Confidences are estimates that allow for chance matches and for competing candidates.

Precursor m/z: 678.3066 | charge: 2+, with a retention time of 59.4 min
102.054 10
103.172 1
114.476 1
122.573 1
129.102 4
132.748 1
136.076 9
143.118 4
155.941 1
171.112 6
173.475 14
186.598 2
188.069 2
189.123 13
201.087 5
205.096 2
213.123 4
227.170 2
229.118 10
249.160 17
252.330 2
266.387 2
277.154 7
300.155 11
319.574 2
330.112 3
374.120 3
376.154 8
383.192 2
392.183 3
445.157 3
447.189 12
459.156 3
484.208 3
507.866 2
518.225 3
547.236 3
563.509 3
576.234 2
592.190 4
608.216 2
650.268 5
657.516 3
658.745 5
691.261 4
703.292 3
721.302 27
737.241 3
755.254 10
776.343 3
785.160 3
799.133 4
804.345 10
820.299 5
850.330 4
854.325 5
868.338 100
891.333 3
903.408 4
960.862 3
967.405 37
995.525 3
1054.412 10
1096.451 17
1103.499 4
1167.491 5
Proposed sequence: IYDEEAM[Oxidation]VEAVA
Probability correct: 99%
PTMs: oxidation on M7
Chemical formula: C58H90N12O23S
Theoretical neutral mass: 1354.5962 Da
Source protein: Pro-cathepsin H (CTSH, P09668)
Protein positions: 233-244
Assigned peaks: 189.12 y2 | 277.15 b2 | 392.18 b3 | 650.27 b5 | 721.30 b6 | 868.34 b7 | 967.41 b8 | 1096.45 b9 | 1167.49 b10 | 171.11 y2-18 | 703.29 b6-18 | 804.35 b7-64 | 850.33 b7-18 | 903.41 b8-64 | 249.16 a2 | 201.09 int(EA) | 229.12 int(VE) | 300.16 int(VEA) | 374.12 int(DEE) | 376.15 int(M[Oxidation]VE) | 445.16 int(DEEA) | 447.19 int(EAM[Oxidation]V) | 102.05 immonium E | 136.08 immonium Y

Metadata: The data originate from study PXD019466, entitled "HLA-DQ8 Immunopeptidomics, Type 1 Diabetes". Sample organism: Homo sapiens. The sample: material: B lymphoblastoid cells (EBV-transformed), HLA-DQ8 immunopurified peptides; extract: anti-HLA-DQ immunoaffinity, acid elution. The peptides went into the measurement without being digested by a protease. Instrument for these spectra: Orbitrap Fusion.